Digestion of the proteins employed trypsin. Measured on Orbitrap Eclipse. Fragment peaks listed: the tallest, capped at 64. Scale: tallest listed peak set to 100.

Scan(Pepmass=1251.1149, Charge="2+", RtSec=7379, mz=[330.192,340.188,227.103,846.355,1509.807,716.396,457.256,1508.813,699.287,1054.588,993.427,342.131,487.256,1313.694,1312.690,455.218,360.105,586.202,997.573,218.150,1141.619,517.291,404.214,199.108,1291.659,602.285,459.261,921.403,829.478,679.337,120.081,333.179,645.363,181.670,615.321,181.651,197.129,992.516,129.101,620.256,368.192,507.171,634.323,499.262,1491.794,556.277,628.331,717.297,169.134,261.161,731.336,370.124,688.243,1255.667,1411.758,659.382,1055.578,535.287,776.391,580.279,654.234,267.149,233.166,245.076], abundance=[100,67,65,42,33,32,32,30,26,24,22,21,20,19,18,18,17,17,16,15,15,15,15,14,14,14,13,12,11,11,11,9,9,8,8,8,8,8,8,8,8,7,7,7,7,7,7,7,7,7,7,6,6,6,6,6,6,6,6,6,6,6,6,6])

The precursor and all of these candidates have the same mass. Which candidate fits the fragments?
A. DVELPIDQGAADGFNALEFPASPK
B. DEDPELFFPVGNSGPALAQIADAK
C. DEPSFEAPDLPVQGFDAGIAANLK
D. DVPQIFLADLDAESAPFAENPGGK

Option B: DEDPELFFPVGNSGPALAQIADAK.

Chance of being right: 99%
Interpreted peaks: F immonium at 120.081 | y1-H2O at 129.101 | y2 at 218.150 | b2 at 245.076 | y3 at 333.179 | int(PEL) at 340.188 | int(EDP) at 342.131 | b3 at 360.105 | int(PVGN) at 368.192 | y4 at 404.214 | int(DPEL) at 455.218 | int(PELF) at 487.256 | y5 at 517.291 | b5 at 586.202 | y13++ at 628.331 | int(PELFF) at 634.323 | y6 at 645.363 | b6 at 699.287 | y7 at 716.396 | y8 at 829.478 | b7 at 846.355 | b8 at 993.427 | y10 at 997.573 | y11 at 1054.588 | y12 at 1141.619 | y13 at 1255.667 | y14 at 1312.690 | y14 isotope at 1313.694 | y15 at 1411.758 | y16-NH3 at 1491.794 | y16 at 1508.813 | y16 isotope at 1509.807